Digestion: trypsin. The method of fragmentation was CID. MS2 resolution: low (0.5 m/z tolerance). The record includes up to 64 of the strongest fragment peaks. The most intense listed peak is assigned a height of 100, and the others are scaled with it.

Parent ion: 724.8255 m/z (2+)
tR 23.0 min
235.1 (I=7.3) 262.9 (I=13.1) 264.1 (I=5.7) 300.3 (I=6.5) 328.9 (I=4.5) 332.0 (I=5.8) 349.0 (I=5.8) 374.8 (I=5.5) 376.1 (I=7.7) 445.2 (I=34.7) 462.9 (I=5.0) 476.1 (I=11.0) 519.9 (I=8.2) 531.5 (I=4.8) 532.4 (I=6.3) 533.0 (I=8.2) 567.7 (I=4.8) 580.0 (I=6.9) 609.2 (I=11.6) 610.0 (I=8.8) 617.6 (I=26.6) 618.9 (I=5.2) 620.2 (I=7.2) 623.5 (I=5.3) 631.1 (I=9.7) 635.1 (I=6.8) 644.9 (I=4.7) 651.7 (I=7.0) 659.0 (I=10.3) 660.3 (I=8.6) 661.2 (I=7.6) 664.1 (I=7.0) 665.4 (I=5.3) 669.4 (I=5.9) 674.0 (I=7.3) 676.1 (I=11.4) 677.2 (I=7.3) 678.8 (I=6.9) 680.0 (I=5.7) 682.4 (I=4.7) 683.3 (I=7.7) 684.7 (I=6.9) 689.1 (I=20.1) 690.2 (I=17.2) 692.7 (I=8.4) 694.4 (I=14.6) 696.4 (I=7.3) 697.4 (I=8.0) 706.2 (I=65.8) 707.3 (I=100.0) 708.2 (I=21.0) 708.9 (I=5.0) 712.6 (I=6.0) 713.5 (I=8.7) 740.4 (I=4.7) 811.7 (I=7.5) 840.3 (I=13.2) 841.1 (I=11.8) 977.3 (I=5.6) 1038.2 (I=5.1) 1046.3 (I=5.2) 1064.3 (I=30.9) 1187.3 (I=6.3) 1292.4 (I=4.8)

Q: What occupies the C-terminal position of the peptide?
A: Arginine, i.e. R.

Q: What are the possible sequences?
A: VDAVSHMESSGSSR - almost certain

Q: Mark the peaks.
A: 332.0 y3-NH3+, 349.0 y3+, 476.1 y5-NH3+, 533.0 y10++, 609.2 b6+, 617.6 y12++, 740.4 b7+, 840.3 y8+, 977.3 y9+, 1046.3 y10-H2O+, 1064.3 y10+, 1187.3 b12+

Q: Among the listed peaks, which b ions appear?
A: b6, b7 and b12.